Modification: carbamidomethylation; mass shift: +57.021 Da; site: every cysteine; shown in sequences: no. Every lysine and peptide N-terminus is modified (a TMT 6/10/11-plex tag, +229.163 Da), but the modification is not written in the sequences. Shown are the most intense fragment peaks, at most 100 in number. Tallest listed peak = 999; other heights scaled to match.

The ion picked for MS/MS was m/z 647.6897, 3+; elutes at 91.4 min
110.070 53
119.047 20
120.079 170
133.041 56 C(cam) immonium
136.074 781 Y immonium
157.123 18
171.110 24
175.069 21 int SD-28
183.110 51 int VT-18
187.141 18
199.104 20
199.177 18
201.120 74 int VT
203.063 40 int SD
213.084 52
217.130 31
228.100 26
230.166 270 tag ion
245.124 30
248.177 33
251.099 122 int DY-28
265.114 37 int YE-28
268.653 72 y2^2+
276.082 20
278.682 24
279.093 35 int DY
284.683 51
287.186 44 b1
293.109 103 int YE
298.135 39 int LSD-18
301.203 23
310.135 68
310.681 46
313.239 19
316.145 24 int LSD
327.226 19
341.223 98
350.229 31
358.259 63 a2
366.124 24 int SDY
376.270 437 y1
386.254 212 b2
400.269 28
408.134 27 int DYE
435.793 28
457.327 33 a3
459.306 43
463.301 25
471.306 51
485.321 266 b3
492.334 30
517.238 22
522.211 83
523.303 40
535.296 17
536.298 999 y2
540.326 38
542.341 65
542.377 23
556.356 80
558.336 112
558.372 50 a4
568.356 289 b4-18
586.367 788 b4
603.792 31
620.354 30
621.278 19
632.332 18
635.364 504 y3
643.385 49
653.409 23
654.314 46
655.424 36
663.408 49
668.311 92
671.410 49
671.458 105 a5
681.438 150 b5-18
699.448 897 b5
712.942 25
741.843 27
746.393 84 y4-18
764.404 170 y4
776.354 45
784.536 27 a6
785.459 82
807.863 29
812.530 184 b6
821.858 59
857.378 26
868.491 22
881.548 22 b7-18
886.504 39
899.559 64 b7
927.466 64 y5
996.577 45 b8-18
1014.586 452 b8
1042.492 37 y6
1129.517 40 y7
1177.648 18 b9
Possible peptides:
1. GVVTLLSDYEVCK: 0.99
Mass error: -11.4 ppm
Bonds covered: 12 of 12
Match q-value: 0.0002
Order not fixed by the main ion series: none

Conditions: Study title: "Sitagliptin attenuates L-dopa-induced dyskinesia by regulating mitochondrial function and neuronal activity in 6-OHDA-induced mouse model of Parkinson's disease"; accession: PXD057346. Origin (species): Mus musculus. Sample details: run type: fraction series; material: striatum; mixed conditions: vehicle + L-dopa and sitagliptin + L-dopa; fraction: fraction 09. Proteins were cut into peptides with trypsin. The measurements used Orbitrap Exploris 240 as the mass spectrometer and HCD for fragmentation.